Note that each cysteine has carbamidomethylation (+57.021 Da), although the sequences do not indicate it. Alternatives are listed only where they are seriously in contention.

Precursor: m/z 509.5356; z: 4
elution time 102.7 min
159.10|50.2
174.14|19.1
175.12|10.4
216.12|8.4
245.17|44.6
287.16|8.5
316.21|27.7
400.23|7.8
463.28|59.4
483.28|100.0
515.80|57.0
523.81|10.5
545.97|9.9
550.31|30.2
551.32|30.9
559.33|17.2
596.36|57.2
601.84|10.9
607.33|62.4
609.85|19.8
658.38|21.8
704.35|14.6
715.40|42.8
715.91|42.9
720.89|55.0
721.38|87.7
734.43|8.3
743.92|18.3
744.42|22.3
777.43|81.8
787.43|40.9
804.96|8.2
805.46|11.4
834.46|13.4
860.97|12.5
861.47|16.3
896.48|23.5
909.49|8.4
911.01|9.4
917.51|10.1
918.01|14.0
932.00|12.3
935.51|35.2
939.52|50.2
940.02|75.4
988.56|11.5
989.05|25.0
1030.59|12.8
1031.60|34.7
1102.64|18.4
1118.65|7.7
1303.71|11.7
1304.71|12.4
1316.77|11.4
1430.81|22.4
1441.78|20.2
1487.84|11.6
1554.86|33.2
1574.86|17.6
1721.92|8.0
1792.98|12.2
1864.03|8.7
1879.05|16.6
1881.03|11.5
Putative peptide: RAAFSGNLTALPSHLVPAGR
Est. probability: 0.99
Modifications: none; Formula: C90H147N29O25; Calculated monoisotopic mass: 2034.1123 Da; Matched intensity: 80%; Backbone bonds with an ion: 17 of 19; Source protein: NACHT and WD repeat domain-containing protein 2 (Nwd2, Q6P5U7); Position in protein: 20-39; Measured neutral mass: 2034.113 Da
Assignments: y(1) = 175.12, y(4) = 400.23, z(1) = 159.10, z(2) = 216.12, z(3) = 287.16, z(5) = 483.28, z(6) = 596.36, z(9) = 917.51, z(10) = 1030.59, z(10)++ = 515.80, z(11)++ = 551.32, z(12)++ = 601.84, z(13)++ = 658.38, z(14)++ = 715.40, z(15)++ = 743.92, z(16)++ = 787.43, z(17)++ = 860.97, z(18)++ = 896.48, z(19)++ = 932.00, c(1) = 174.14, c(2) = 245.17, c(3) = 316.21, c(4) = 463.28, c(5) = 550.31, c(6) = 607.33, c(8) = 834.46, c(9) = 935.51, c(13) = 1303.71, c(14)++ = 720.89, c(15)++ = 777.43, c(18)++ = 911.01, c(19)++ = 939.52, z(7)+H = 734.43, z(10)+H = 1031.60, z(11)+H = 1102.64, z(13)+H = 1316.77, z(14)+H = 1430.81, z(15)+H = 1487.84, z(16)+H = 1574.86, z(17)+H = 1721.92, z(18)+H = 1792.98, z(14)++ isotope = 715.91, z(15)++ isotope = 744.42, z(17)++ isotope = 861.47, c(19)++ isotope = 940.02, c(13) isotope = 1304.71

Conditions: The material is from Mus musculus. Conditions of this sample: run type: fraction series; strain: C57BL/6; material: hippocampus; extract: synaptosome fraction; treatment: DSSO cross-linking; fraction: SCX fraction 19. The sample was digested using trypsin. Fragmentation: ETD; instrument: LTQ Orbitrap Elite.